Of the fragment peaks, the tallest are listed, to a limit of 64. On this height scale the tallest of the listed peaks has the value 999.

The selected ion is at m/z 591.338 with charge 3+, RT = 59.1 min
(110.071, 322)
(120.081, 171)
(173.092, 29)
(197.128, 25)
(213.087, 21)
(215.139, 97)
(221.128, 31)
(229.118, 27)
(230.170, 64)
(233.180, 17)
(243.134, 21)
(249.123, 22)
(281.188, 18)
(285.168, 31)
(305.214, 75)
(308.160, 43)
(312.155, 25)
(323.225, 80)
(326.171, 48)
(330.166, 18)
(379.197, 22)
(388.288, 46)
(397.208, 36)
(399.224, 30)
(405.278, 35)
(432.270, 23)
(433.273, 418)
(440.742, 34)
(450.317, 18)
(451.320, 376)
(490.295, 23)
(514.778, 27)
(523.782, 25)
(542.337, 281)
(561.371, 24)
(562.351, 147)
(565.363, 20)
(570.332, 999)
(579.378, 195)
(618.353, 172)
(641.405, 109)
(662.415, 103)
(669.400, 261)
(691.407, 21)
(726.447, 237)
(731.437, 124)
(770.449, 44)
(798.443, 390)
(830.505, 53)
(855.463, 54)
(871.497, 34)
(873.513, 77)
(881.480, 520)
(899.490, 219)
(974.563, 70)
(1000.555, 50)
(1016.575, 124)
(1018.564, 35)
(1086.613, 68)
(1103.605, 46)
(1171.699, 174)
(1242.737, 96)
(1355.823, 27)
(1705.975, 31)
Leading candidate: [TMTpro]-QHVETFFQK[TMTpro] (0.99)
Chemical formula: C70[13C]14H128N16[15N]4O21 | Calculated monoisotopic mass: 1770.9914 Da | Bond coverage: 8 of 8 | Protein: Kv channel-interacting protein 4 (Kcnip4, Q99MG9) | Species: Rattus norvegicus | Precursor neutral mass: 1770.992 Da
Identified fragments:
(110.071, 322) Imm-H
(120.081, 171) Imm-F
(173.092, 29) unassigned
(197.128, 25) unassigned
(213.087, 21) unassigned
(215.139, 97) unassigned
(221.128, 31) internal TF-CO
(229.118, 27) internal VE
(230.170, 64) unassigned
(233.180, 17) unassigned
(243.134, 21) unassigned
(249.123, 22) internal TF
(281.188, 18) unassigned
(285.168, 31) unassigned
(305.214, 75) whole tag
(308.160, 43) unassigned
(312.155, 25) internal VET-H2O
(323.225, 80) unassigned
(326.171, 48) unassigned
(330.166, 18) internal VET
(379.197, 22) unassigned
(388.288, 46) unassigned
(397.208, 36) unassigned
(399.224, 30) unassigned
(405.278, 35) a1+
(432.270, 23) unassigned
(433.273, 418) b1+
(440.742, 34) unassigned
(450.317, 18) unassigned
(451.320, 376) y1+
(490.295, 23) unassigned
(514.778, 27) b6-H2O++
(523.782, 25) b6++
(542.337, 281) a2+
(561.371, 24) y2-H2O+
(562.351, 147) y2-NH3+
(565.363, 20) unassigned
(570.332, 999) b2+
(579.378, 195) y2+
(618.353, 172) unassigned
(641.405, 109) a3+
(662.415, 103) unassigned
(669.400, 261) b3+
(691.407, 21) unassigned
(726.447, 237) y3+
(731.437, 124) unassigned
(770.449, 44) a4+
(798.443, 390) b4+
(830.505, 53) unassigned
(855.463, 54) unassigned
(871.497, 34) a5+
(873.513, 77) y4+
(881.480, 520) b5-H2O+
(899.490, 219) b5+
(974.563, 70) y5+
(1000.555, 50) unassigned
(1016.575, 124) unassigned
(1018.564, 35) unassigned
(1086.613, 68) unassigned
(1103.605, 46) y6+
(1171.699, 174) unassigned
(1242.737, 96) unassigned
(1355.823, 27) unassigned
(1705.975, 31) unassigned

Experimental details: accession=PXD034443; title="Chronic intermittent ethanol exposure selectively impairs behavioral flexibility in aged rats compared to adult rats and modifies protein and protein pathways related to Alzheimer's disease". The analysed material came from Rattus norvegicus. Sample details: material: hippocampus; time: young adult (8 weeks old at start); tmt mix: ethanol gavage and water gavage rats; fraction: 9. The peptides come from proteins digested with trypsin. Instrument of acquisition: Q Exactive HF.